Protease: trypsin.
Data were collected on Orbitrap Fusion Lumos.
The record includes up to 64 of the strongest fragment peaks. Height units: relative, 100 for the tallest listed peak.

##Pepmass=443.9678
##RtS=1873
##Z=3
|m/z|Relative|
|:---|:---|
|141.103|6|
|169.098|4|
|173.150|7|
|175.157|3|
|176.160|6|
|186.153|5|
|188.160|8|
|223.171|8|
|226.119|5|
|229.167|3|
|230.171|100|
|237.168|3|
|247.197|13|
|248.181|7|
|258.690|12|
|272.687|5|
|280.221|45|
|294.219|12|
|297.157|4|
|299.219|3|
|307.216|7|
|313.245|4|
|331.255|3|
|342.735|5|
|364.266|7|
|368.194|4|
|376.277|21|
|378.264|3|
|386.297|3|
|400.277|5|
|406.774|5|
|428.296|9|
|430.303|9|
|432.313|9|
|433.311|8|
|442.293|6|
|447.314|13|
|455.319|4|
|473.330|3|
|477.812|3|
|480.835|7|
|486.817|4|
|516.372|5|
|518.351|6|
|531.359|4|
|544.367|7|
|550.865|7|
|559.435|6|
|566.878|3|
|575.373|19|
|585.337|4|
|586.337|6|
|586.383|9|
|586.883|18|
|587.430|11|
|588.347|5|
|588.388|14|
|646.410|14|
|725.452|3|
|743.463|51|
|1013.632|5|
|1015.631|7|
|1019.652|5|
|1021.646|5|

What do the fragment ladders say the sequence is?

At charge 3+, a precursor m/z of 443.9678 gives a neutral mass of 1328.882 Da.

y ladder, read from the C-terminal end, beginning with water plus a proton (19.018):
y1 376.277: +357.259 = K(+229.16)
y2 447.314: +71.037 = A
y3 518.351: +71.037 = A
y4 575.373: +57.022 = G
y5 646.410: +71.037 = A
y6 743.463: +97.053 = P
Delta mass, final y ion to intact peptide (MH+): 586.43 = K(+229.16) with the terminal +229.16

Matched peptide: [TMT6plex]-K[TMT6plex]PAGAAK[TMT6plex]. Calculated mass: 1328.875 Da.

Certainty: confident, 99%
Peak annotations:
- 376.277: y1
- 447.314: y2
- 518.351: y3
- 575.373: y4
- 646.410: y5
- 743.463: y6
- 587.430: b1
- 294.219: b1++
- 378.264: b3++
- 406.774: b4++
- 442.293: b5++
- 477.812: b6++
- 559.435: a1
- 226.119: int(PAG)
- 297.157: int(PAGA)
- 368.194: int(PAGAA)
- 230.171: intact tag